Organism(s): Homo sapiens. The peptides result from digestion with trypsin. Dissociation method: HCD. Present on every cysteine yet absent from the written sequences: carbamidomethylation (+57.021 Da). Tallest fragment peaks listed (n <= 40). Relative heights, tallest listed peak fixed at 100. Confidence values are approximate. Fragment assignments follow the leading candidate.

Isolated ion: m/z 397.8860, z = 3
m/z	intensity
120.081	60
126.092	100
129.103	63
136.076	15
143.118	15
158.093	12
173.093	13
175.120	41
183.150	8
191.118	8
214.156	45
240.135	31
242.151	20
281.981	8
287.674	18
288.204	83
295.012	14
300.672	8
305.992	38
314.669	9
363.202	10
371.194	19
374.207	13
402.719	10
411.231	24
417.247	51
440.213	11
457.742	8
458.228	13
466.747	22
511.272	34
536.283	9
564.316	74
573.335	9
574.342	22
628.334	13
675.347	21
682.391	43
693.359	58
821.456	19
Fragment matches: y_1 +R at 175.120 | y_2 +L at 288.204 | y_3 +E at 417.247 | y_4 +F at 564.316 | y_5 +E at 693.359 | y_6 +K at 821.456 | y_6(2+) at 411.231 | y_8(2+) +AE at 511.272 | b_2 +[Acetyl]-KA at 242.151 | b_3 +E at 371.194 | b_5 +KE at 628.334 | b_5(2+) at 314.669 | y_1-NH3 at 158.093 | y_5-H2O at 675.347 | y_6-NH3(2+) at 402.719 | y_7-H2O(2+) at 466.747 | a_1 at 143.118 | a_2 at 214.156 | int AEKE at 458.228 | immonium F at 120.081
Putative IDs:
1. [Acetyl]-KAEKEFELR (99%)
Chemical formula: C53H86N14O17
Monoisotopic mass: 1190.6295 Da
Mass error: +5.6 ppm
Intensity explained: 59%
Source protein: Stromal interaction molecule 2 (STIM2, Q9P246)
Location: 334-342
Species: Homo sapiens
Neutral mass: 1190.636 Da